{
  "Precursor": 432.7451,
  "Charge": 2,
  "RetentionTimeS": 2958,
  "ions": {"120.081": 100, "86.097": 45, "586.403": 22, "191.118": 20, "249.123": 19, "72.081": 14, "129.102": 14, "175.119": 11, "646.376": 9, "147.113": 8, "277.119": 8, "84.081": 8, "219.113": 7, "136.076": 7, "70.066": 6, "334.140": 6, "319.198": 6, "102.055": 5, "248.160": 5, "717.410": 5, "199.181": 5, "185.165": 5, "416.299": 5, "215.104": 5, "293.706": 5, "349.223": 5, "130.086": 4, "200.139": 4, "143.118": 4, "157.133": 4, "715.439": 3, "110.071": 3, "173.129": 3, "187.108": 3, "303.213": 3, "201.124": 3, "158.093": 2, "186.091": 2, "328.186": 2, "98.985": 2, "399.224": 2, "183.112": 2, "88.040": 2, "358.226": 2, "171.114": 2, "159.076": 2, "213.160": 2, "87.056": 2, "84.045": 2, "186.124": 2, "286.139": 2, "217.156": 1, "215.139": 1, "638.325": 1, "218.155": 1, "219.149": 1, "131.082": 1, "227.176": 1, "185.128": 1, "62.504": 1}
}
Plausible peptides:
1. FADVIATK (0.95)
Modified residues: none
Molecular formula: C40H65N9O12
Calculated monoisotopic mass: 863.4753 Da
Matched intensity: 65%
Backbone bonds with an ion: 6 of 7
Observed mass: 863.476 Da
Assignments: imm V = 72.081, imm K-NH3 = 84.081, imm L/I = 86.097, imm D = 88.040, imm F = 120.081, y1-H2O = 129.102, y1-NH3 = 130.086, y1 = 147.113, internal IA-CO = 157.133, internal IA = 185.128, internal VI-CO = 185.165, internal DV-CO = 187.108, a2 = 191.118, internal VI = 213.160, internal DV = 215.104, b2 = 219.113, y2 = 248.160, internal ADV = 286.139, y3 = 319.198, internal DVI = 328.186, b3 = 334.140, internal ADVI = 399.224, y6 = 646.376, y7 = 717.410

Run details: The proteins were cleaved with trypsin.